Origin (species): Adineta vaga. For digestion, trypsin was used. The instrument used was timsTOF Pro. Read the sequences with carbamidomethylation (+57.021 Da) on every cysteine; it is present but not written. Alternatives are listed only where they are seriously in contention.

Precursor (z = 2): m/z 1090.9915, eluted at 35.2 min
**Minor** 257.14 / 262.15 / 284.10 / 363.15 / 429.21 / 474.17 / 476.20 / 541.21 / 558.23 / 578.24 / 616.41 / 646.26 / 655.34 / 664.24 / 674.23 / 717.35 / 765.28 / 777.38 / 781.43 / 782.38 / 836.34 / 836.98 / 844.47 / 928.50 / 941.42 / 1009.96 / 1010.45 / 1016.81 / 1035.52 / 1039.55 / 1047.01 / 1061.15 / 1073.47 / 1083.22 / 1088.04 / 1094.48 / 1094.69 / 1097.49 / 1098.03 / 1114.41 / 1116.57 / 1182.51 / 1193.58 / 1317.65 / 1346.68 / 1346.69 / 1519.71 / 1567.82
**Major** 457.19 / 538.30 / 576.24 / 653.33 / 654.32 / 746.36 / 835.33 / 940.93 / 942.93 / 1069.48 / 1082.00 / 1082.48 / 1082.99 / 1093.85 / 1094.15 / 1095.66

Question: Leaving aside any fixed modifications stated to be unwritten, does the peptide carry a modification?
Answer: No, nothing to report.

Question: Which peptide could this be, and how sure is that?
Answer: YHSSTSGDETTSFKDYISR
Confidence: very high, 99%

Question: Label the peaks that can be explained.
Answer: y2 (262.15); SSTS internal (363.15); b4-H2O (457.19); y4 (538.30); b5-H2O (558.23); b5 (576.24); y5 (653.33); y6 (781.43); b8 (835.33); y7 (928.50); y17^2 (940.93); precursor-H2O^2 (1082.00); precursor-NH3^2 (1082.48); precursor-NH3^2+i (1082.99); y9 (1116.57); y11 (1346.68)